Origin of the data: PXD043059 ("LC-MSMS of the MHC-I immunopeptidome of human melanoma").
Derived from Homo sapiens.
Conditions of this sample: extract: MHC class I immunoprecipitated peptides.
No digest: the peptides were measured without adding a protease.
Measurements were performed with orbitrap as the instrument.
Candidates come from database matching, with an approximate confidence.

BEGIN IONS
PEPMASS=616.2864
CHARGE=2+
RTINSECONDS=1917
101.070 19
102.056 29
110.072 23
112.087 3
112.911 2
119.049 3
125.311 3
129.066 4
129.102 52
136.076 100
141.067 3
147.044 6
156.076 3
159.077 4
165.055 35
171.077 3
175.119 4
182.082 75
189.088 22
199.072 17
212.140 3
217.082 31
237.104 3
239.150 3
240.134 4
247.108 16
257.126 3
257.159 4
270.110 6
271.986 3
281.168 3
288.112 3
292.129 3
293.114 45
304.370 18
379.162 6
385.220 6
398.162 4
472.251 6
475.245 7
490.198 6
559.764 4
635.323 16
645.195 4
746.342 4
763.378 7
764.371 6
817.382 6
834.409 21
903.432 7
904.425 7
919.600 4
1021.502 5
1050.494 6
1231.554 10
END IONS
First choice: KQQSYQASEY, 0.99
Mods: none
Precursor mass error: +5.3 ppm
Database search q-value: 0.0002
Observed mass: 1230.558 Da
Order not fixed by the main ion series: K1-Q2, S8-E9
Fragment assignments: 101.070: imm. Q, 102.056: imm. E, 136.076: imm. Y, 141.067: internal AS-H2O, 159.077: internal AS, 182.082: y(1), 189.088: internal SE-CO, 199.072: internal SE-H2O, 217.082: internal SE, 239.150: b(2)-H2O, 240.134: b(2)-NH3, 257.126: internal QQ, 257.159: b(2), 292.129: internal YQ, 293.114: y(2)-H2O, 379.162: internal QSY, 385.220: b(3), 398.162: y(3), 472.251: b(4), 635.323: b(5), 746.342: b(6)-NH3, 763.378: b(6), 817.382: b(7)-NH3, 834.409: b(7), 903.432: b(8)-H2O, 904.425: b(8)-NH3, 1050.494: b(9)